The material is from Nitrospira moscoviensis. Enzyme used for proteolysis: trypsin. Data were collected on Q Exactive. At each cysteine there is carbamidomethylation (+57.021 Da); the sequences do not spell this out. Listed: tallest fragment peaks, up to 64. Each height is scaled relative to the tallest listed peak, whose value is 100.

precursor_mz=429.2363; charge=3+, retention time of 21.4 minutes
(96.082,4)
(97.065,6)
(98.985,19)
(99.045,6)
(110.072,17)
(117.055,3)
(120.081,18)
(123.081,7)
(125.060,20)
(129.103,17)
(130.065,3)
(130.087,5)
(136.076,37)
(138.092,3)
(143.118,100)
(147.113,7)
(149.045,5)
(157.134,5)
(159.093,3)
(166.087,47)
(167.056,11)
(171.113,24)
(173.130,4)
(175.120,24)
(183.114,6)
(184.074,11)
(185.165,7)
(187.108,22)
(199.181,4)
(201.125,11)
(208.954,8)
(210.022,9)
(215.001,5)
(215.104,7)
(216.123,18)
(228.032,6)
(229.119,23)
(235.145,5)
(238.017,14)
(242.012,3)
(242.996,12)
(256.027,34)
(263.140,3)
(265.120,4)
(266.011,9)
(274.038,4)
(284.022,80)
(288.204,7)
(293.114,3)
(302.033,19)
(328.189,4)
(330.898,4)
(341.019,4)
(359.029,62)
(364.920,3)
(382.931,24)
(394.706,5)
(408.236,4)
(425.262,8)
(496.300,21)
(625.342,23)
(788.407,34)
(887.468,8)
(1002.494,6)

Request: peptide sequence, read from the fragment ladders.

The 3+ precursor at m/z 429.2363 corresponds to a neutral mass of 1284.687 Da.

y series (read from the C-terminus; start 19.018, water plus a proton):
y1 175.120: +156.102 = R
y2 288.204: +113.084 = L/I
y3 425.262: +137.058 = H
y4 496.300: +71.038 = A
y5 625.342: +129.042 = E
y6 788.407: +163.065 = Y
y7 887.468: +99.061 = V
y8 1002.494: +115.026 = D
Last y -> MH+ (whole peptide): 283.20 = a stretch of undetermined residues

Together the steps give (283.20 Da)DVYEAHLR, with each open stretch written as its mass. Mass does not tell L from I, so L stands for either.

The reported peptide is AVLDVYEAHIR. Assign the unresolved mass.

Gap 283.20 -> AVL (283.190)
Total: 1284.683 Da calculated, 1284.687 Da from the precursor.

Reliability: 0.99
Ion assignments: y1 = 175.120, y2 = 288.204, y3 = 425.262, y4 = 496.300, y5 = 625.342, y6 = 788.407, y6(2+) = 394.706, y7 = 887.468, y8 = 1002.494, b2 = 171.113, y3-NH3 = 408.236, a2 = 143.118, VLD internal = 328.189, imm H = 110.072, imm Y = 136.076